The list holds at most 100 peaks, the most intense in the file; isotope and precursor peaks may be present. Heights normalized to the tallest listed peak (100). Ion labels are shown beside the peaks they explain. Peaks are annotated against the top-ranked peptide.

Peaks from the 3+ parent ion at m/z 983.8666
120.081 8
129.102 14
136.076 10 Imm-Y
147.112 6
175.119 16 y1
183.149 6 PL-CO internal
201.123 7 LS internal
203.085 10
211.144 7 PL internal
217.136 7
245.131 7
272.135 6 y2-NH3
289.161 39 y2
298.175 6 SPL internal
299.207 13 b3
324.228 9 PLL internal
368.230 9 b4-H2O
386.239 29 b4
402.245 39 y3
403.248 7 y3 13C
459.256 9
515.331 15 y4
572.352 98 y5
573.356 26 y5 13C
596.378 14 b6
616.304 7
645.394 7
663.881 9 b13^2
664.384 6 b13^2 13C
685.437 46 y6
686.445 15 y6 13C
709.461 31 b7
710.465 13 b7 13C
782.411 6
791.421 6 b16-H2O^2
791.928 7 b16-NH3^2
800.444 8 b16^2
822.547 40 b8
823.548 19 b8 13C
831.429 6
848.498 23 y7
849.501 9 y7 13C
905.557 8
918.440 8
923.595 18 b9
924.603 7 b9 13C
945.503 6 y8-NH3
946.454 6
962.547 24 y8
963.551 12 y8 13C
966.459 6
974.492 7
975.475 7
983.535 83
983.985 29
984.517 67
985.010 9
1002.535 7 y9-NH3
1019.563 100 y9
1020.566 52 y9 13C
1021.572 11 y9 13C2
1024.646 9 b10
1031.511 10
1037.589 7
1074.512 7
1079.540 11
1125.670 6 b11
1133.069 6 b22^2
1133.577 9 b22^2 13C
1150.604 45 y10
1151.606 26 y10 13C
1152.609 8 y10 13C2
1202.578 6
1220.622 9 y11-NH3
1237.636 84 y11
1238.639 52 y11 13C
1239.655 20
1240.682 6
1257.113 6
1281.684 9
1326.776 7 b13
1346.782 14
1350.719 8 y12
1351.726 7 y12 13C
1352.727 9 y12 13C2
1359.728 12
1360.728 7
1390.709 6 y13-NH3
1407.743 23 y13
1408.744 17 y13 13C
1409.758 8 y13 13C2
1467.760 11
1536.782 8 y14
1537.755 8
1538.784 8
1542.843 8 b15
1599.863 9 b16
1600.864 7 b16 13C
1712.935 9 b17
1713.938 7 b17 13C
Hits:
- KAVSPLLLTTTNSSEGLSMGNYIGLINR (confident, 99%)
Elemental formula: C128H217N35O42S | Theoretical neutral mass: 2948.5641 Da | Precursor error: +4.7 ppm | Explained intensity: 72% | Bond coverage: 23 of 27 | Protein: Interferon-induced, double-stranded RNA-activated protein kinase (EIF2AK2, P19525) | Taxon: Homo sapiens

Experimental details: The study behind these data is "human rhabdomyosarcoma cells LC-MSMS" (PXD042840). The sample is from Homo sapiens. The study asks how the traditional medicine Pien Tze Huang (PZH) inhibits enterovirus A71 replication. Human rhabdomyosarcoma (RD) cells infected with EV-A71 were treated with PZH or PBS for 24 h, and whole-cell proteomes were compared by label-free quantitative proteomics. Sample details: run type: blank. Enzymatic digestion was performed using trypsin. MS/MS on Q Exactive HF, fragmentation by HCD.